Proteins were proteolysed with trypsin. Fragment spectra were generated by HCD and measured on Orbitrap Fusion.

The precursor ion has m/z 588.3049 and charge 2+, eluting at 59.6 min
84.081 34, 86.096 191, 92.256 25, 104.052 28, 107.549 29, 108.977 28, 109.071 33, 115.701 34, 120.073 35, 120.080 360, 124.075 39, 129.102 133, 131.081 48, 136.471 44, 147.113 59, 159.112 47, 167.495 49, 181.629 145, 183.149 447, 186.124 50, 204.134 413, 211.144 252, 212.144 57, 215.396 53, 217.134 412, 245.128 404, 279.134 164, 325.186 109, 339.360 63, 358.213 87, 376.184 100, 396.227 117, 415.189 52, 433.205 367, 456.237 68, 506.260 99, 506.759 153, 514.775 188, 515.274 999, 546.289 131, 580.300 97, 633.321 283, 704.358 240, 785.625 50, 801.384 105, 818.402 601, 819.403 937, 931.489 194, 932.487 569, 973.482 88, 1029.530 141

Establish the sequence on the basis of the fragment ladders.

At charge 2+, a precursor m/z of 588.3049 gives a neutral mass of 1174.595 Da.

y ladder, starting at 19.018 for water plus a proton, read from the C-terminus:
y1 147.113: +128.095 = K
y2 204.134: +57.021 = G
y4 376.184: +172.050 = possibly D + G
y5 433.205: +57.021 = G
y6 546.289: +113.084 = L/I
y7 633.321: +87.032 = S
y8 704.358: +71.037 = A
y9 818.402: +114.044 = N
y10 931.489: +113.087 = L/I
Between the last y ion and the whole peptide (MH+): 244.11 = possibly F + P, or L/I + M

b series, read from the N-terminus, beginning at a proton (1.007):
b2 245.128: +244.121 = possibly F + P, or L/I + M
b3 358.213: +113.085 = L/I

Sequence with mass gaps: [244.121]LNASLG[172.050]GK. Mass does not tell L from I, so L stands for either.

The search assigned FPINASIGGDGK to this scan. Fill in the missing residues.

244.121 = FP (calculated 244.121)
172.050 = GD (calculated 172.048)
Peptide mass: 1174.598 Da (calculated).

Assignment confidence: 0.99
Ions assigned: y9+ = 818.402, int(PI-CO) = 183.149, y2+ = 204.134, a2+ = 217.134, b2+ = 245.128, y5+ = 433.205, imm F = 120.080, y7+ = 633.321, int(PI) = 211.144, y8+ = 704.358, y10+ = 931.489, imm L/I = 86.096, y11++ = 514.775, y1-H2O+ = 129.102, y6+ = 546.289, int(PINA) = 396.227, int(PIN) = 325.186, y4+ = 376.184, y11-NH3++ = 506.260, b3+ = 358.213, y1+ = 147.113, y2-H2O+ = 186.124, imm K-NH3 = 84.081